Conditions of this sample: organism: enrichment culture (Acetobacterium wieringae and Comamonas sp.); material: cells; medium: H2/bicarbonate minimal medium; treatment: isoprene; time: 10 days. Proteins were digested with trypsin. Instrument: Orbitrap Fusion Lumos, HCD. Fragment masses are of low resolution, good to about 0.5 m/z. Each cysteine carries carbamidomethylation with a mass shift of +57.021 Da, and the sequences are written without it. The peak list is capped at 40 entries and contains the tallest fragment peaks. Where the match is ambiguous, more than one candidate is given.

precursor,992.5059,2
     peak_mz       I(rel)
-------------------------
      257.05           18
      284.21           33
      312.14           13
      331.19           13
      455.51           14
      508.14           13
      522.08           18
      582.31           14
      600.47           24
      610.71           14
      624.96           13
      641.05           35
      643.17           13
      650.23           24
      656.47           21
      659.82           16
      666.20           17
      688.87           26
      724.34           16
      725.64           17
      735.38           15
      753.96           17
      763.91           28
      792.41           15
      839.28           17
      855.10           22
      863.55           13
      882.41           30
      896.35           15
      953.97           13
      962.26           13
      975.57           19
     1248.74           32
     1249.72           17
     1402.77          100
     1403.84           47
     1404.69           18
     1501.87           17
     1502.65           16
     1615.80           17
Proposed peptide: AQGLLVPDDLVVDMVEDR - 65% or something unlisted - 35%
Fragment assignments:
257.05 b3
582.31 b6
863.55 y7
962.26 y8
1402.77 y12
1403.84 y12 isotope
1501.87 y13